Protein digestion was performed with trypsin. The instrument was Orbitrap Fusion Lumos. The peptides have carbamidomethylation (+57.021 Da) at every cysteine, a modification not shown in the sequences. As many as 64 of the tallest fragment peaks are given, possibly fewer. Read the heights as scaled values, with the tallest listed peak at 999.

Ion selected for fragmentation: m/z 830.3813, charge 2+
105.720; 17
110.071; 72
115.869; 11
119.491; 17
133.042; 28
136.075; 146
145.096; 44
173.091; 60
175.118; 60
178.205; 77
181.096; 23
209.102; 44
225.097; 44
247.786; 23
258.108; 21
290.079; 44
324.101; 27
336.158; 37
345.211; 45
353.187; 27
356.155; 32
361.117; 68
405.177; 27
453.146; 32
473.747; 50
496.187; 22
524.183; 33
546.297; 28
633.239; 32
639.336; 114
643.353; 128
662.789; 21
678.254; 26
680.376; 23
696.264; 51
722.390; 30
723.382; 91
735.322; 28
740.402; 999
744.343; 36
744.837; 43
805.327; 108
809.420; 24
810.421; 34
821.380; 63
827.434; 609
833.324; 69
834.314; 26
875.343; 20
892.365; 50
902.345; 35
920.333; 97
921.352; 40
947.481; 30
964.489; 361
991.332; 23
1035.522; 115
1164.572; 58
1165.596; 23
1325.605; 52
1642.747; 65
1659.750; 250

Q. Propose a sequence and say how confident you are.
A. TAYCEAHSPPGAATAR 99%

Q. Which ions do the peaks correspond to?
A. 740.402 = y8 | 827.434 = y9 | 964.489 = y10 | 1659.750 = p | 136.075 = Imm-Y | 643.353 = y7 | 1035.522 = y11 | 805.327 = a7 | 723.382 = y8-NH3 | 110.071 = Imm-H | 833.324 = b7 | 361.117 = internal CEA | 821.380 = p-H2O++ | 173.091 = b2 | 175.118 = y1 | 1164.572 = y12 | 696.264 = b6 | 473.747 = y10-H2O++ | 225.097 = internal HS | 209.102 = internal AH | 145.096 = a2 | 290.079 = internal CE | 336.158 = b3 | 744.343 = y14++ | 902.345 = b8-H2O | 810.421 = y9-NH3 | 524.183 = internal AYCE | 453.146 = internal YCE | 722.390 = y8-H2O | 947.481 = y10-NH3 | 133.042 = Imm-C(cam) | 546.297 = y6 | 735.322 = y14-H2O++ | 324.101 = internal YC | 678.254 = b6-H2O | 809.420 = y9-H2O | 496.187 = b4